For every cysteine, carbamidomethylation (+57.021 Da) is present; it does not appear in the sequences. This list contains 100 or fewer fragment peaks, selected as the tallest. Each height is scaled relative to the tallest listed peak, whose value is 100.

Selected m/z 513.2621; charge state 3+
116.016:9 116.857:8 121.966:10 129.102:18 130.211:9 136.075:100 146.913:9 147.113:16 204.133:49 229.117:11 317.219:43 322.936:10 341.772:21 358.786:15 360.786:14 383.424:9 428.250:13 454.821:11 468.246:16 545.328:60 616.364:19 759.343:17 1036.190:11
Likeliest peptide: KLENCNYAVELGK 0.90; alternatively KIENCNYAVELGK 0.10
Leucine and isoleucine cannot be told apart here.
Molecular formula: C66H108N18O22S | Theoretical neutral mass: 1536.7606 Da | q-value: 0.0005 | Neutral mass: 1536.764 Da | Residues the ladder does not order: K1-N6, V9-E10
Fragment matches for the first candidate: 129.102 = y1-H2O; 136.075 = Y immonium; 147.113 = y1; 204.133 = y2; 229.117 = VE internal; 317.219 = y3; 428.250 = y4-H2O; 468.246 = b4-NH3; 545.328 = y5; 616.364 = y6; 759.343 = b6

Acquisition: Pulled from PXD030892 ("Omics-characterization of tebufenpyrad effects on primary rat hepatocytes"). Sample organism: Rattus norvegicus. The study examines how the pesticide and mitochondrial complex I inhibitor tebufenpyrad affects liver cells using proteomics. Primary rat hepatocytes were exposed for 24 hours to tebufenpyrad or a DMSO solvent control in triplicate, and both cell lysates and culture media (secretome) were analysed. Sample conditions: treatment: vehicle (DMSO); dose: 0 µM (1% DMSO); time: 24 h. Digestion protease: trypsin. The instrument in this experiment was Q Exactive.